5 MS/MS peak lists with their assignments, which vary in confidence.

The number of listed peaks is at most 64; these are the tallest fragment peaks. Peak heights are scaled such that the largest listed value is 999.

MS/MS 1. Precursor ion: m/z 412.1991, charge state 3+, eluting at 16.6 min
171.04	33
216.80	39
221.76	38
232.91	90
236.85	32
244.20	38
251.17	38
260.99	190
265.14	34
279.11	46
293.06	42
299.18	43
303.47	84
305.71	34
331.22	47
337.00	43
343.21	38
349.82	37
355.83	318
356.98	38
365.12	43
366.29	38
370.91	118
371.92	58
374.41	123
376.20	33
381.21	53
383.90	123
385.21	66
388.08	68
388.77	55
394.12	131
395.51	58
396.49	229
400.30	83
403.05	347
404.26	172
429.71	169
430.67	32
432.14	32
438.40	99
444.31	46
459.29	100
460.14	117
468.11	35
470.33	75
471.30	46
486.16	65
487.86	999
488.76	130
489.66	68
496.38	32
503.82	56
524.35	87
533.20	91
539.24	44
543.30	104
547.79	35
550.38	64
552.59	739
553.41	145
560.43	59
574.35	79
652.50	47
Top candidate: M(+15.99)EINPEMLNK
Reliability: 0.20
Next best: MEINPEM(+15.99)LNK (confidence 0.15); MEVQGEEEKR (confidence 0.05)
Annotated peaks (top candidate): {"y2": 260.99, "y3": 374.41, "b8^2": 487.86}

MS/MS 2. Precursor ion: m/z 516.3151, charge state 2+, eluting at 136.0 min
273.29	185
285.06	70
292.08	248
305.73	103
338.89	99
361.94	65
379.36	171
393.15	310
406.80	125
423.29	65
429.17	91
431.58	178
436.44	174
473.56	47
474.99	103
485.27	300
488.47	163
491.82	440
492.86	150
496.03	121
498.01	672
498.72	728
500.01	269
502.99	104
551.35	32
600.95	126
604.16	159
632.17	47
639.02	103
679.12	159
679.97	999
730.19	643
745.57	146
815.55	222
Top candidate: TLSEGIKRK
Reliability: 0.90
Annotated peaks: {"y6": 730.19}

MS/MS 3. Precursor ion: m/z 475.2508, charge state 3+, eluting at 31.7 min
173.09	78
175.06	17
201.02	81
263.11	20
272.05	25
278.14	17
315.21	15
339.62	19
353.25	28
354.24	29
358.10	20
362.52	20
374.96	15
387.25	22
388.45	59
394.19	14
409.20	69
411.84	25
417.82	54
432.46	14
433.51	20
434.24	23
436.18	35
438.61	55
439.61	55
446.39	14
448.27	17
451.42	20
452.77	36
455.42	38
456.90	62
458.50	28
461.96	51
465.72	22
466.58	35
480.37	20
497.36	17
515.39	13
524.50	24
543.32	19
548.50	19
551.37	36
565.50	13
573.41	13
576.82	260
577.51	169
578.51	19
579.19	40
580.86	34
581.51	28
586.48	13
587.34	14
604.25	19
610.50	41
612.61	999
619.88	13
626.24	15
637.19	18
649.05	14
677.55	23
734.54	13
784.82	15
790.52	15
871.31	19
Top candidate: TAVDTVFRFDPR
Reliability: 0.90
Annotated peaks: {"b2": 173.09, "y9^2 or b10^2": 576.82}

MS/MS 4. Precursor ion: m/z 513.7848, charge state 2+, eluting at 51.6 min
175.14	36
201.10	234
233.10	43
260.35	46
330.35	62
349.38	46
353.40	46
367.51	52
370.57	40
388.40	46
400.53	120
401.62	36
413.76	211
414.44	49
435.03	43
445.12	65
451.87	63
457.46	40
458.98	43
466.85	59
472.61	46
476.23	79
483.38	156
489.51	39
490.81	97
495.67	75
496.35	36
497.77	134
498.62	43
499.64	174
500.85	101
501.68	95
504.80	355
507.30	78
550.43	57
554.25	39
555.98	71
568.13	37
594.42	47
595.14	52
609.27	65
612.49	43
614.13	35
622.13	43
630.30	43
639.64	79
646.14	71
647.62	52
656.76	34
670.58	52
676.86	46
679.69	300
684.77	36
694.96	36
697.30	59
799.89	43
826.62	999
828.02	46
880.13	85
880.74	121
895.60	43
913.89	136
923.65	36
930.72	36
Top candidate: ISFYQQIK
Reliability: 0.85
Annotated peaks: {"b2": 201.10, "y2": 260.35, "b3-H2O": 330.35, "y3-H2O": 370.57, "y3": 388.40, "y4-NH3": 499.64, "p-H2O^2": 504.80, "b5": 639.64, "y5": 679.69, "y6": 826.62, "b7": 880.74, "y7": 913.89}

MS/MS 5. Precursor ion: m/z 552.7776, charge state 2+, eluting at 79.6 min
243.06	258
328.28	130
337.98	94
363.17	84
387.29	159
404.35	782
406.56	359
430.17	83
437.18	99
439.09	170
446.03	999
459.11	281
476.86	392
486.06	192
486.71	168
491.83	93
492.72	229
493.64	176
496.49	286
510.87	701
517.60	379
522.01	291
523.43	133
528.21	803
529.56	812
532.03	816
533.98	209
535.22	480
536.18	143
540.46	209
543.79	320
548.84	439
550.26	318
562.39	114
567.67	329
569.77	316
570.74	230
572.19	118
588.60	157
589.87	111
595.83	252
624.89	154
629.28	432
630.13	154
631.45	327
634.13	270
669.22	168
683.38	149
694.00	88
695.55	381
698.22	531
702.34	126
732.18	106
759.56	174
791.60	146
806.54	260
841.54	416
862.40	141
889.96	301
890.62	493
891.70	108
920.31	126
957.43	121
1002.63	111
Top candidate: unknown

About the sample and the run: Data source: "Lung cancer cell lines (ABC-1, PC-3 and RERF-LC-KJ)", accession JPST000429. Sample organism: Homo sapiens. The proteins had been digested by trypsin. How were the spectra acquired? On LTQ Orbitrap, using CID. MS2 resolution: low (0.5 m/z tolerance).